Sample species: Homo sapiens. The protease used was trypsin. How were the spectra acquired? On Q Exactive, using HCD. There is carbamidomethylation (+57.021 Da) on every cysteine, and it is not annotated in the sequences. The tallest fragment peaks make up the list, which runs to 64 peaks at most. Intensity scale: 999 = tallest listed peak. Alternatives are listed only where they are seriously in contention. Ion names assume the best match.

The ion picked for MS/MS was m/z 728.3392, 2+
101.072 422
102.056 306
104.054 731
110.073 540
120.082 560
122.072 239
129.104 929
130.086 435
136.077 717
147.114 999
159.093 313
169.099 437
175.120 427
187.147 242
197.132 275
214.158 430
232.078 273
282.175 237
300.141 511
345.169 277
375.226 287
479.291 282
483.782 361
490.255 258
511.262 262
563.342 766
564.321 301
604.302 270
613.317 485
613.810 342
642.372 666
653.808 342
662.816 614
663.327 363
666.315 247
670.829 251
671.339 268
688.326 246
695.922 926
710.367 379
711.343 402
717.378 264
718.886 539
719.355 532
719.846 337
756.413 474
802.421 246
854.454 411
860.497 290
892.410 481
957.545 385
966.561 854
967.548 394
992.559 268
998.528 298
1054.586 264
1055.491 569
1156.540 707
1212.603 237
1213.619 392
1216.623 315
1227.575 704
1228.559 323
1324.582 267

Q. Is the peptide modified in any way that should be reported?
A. No, none to report.

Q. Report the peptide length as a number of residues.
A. A total of 12 residues.

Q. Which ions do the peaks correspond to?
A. 102.056 immonium E, 104.054 immonium M, 129.104 y1-H2O, 130.086 y1-NH3, 136.077 immonium Y, 147.114 y1, 300.141 b3, 375.226 y3, 490.255 y4, 653.808 y11-H2O 2+, 662.816 y11 2+, 892.410 y7, 1055.491 y8, 1156.540 y9, 1227.575 y10

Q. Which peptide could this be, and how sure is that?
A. MPATYCEIDLDK
Estimated probability: 99%

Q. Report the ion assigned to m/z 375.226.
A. m/z 375.226 = y3; the last 3 residues (LDK), charge 1+.

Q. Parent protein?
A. Transmembrane 9 superfamily member 3 (TM9SF3, Q9HD45), residues 103 to 114.

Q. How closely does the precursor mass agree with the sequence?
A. The calculated m/z equals 728.3284; accordingly, the error equals +14.9 ppm.